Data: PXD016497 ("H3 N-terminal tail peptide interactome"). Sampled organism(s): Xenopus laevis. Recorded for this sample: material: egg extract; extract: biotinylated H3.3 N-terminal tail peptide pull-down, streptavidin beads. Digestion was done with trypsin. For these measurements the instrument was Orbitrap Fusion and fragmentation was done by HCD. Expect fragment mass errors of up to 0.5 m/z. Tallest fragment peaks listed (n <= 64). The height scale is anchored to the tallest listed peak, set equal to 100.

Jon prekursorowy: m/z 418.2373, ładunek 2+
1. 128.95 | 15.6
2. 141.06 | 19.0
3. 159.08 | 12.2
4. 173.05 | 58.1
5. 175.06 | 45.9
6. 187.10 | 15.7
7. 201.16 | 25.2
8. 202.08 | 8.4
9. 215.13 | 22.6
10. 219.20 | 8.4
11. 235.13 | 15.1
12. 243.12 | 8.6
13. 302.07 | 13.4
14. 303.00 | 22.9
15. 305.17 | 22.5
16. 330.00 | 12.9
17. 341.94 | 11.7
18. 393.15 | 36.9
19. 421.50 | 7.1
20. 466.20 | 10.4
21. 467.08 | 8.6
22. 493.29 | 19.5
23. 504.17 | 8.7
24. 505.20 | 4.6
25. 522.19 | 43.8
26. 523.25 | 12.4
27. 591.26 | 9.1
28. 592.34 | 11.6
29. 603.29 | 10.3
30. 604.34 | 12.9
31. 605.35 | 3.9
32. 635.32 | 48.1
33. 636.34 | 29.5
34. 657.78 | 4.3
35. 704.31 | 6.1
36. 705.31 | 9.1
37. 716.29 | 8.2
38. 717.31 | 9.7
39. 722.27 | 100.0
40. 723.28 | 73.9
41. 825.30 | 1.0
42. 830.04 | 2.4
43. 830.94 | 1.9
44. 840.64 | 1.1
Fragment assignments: 175.06 y1 +R, 393.15 y3 +AF, 522.19 y4 +E, 635.32 y5 +L, 722.27 y6 +S, 201.16 b2 +IS, 305.17 y2-NH3, 504.17 y4-H2O, 704.31 y6-H2O, 705.31 y6-NH3, 173.05 a2, 523.25 y4 M+1
Best match: ISLEAFR
Reliability: 98%
PTMs: none | Mass error: +0.1 ppm | Explained intensity: 50% | Cleavages seen: 5 of 6